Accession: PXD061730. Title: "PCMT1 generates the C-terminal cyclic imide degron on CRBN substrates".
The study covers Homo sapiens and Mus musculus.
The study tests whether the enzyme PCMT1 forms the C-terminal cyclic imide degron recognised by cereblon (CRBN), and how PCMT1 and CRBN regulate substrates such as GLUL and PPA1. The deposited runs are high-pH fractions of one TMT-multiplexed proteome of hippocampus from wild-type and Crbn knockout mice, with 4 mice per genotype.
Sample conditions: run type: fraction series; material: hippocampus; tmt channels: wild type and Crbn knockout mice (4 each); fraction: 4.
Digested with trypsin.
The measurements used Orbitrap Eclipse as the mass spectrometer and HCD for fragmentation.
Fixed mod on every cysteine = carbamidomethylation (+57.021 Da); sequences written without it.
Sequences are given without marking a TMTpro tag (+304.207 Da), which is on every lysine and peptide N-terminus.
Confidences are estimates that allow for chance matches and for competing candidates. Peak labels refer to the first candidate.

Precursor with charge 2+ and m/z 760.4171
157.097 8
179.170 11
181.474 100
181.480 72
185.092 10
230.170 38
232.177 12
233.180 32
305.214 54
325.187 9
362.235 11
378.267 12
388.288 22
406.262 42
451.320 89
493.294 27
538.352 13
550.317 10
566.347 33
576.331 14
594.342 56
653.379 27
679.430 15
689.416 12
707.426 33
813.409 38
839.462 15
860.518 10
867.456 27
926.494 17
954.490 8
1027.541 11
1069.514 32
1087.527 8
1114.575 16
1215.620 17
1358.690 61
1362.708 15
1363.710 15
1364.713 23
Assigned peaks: 305.21 (tag ion); 378.27 (a1+); 406.26 (b1+); 451.32 (y1+); 493.29 (b2+); 566.35 (y2+); 576.33 (b3-H2O+); 594.34 (b3+); 653.38 (y3+); 679.43 (a4+); 689.42 (b4-H2O+); 707.43 (b4+); 813.41 (y4+); 839.46 (a5+); 867.46 (b5+); 926.49 (y5+); 954.49 (b6+); 1027.54 (y6+); 1069.51 (b7+); 1114.58 (y7+)
Suggested sequence: TSTICSDK
Estimated confidence: 99%
Modified residues: only the fixed ones
Chemical formula: C51[13C]14H112N12[15N]4O22S
Precursor mass error: -0.8 ppm
Explained intensity: 54%
Bonds covered: 7 of 7
Termini: one end was not made by the enzyme
Order taken from the database: none